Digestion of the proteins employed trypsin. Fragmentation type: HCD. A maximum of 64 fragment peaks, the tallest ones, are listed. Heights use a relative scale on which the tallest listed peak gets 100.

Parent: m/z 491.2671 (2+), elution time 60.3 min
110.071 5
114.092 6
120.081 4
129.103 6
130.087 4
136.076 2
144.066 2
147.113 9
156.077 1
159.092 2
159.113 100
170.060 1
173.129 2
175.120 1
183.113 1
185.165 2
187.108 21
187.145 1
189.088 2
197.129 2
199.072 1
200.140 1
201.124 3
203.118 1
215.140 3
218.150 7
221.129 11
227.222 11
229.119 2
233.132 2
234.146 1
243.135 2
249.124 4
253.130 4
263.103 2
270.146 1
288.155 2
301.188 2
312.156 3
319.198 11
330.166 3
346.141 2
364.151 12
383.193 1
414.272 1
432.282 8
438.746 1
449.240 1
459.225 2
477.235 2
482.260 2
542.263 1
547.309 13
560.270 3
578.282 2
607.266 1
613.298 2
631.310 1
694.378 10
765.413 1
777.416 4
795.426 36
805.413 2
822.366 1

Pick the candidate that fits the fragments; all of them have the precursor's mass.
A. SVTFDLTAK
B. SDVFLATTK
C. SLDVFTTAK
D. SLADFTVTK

Choose A, SVTFDLTAK.

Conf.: very high
Marked peaks: 147.113 y1 | 218.150 y2 | 319.198 y3 | 432.282 y4 | 547.309 y5 | 694.378 y6 | 795.426 y7 | 187.108 b2 | 288.155 b3 | 129.103 y1-H2O | 130.087 y1-NH3 | 200.140 y2-H2O | 201.124 y2-NH3 | 301.188 y3-H2O | 414.272 y4-H2O | 777.416 y7-H2O | 438.746 y8-H2O^2+ | 270.146 b3-H2O | 159.113 a2 | 482.260 parent-H2O^2+ | 187.145 int(LT-CO) | 197.129 int(LT-H2O) | 215.140 int(LT) | 221.129 int(TF-CO) | 229.119 int(DL) | 249.124 int(TF) | 263.103 int(FD) | 312.156 int(DLT-H2O) | 330.166 int(DLT) | 346.141 int(TFD-H2O) | 364.151 int(TFD) | 477.235 int(TFDL) | 120.081 imm. F